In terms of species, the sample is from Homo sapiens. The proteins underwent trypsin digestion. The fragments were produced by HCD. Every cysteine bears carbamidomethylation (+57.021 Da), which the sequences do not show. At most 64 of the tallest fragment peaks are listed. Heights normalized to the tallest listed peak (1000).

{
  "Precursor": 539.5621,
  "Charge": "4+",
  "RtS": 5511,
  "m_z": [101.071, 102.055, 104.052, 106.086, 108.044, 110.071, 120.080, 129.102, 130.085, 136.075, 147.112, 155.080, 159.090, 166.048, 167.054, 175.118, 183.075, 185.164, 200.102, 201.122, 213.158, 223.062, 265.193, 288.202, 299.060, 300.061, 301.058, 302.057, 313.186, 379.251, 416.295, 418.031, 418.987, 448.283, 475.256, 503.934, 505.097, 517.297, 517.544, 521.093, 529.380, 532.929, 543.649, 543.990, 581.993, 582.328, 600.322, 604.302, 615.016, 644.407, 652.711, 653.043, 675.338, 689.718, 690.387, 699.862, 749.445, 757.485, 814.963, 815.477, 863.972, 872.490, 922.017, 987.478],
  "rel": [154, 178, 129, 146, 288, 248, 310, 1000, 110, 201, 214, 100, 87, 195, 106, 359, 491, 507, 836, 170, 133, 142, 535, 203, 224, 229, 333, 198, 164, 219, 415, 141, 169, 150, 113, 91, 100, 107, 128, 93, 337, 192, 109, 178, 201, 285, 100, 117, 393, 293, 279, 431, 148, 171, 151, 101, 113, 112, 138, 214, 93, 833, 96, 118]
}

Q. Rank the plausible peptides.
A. AQLVDMKRLEVDIDIKIR
Est. probability: 0.99

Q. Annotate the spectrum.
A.
101.07 immonium Q
102.06 immonium E
104.05 immonium M
175.12 y1
183.08 b2-NH3
185.16 internal LV-CO
200.10 b2
213.16 internal LV
265.19 y4(2+)
288.20 y2
313.19 b3
379.25 y6(2+)
416.30 y3
529.38 y4
543.65 y13(3+)
581.99 y14(3+)
582.33 y14(3+) M+1
615.02 y15(3+)
644.41 y5
652.71 y16(3+)
653.04 y16(3+) M+1
699.86 b12(2+)
749.45 y12(2+)
757.49 y6
814.96 y13(2+)
863.97 y14-NH3(2+)
872.49 y14(2+)
922.02 y15(2+)

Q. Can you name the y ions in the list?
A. y1, y2, y3, y4, y5, y6, y12, y13, y14, y15 and y16.

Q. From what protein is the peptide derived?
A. Fibrinogen alpha chain (FGA, P02671), residues 161 to 178.

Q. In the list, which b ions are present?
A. b2, b3 and b12.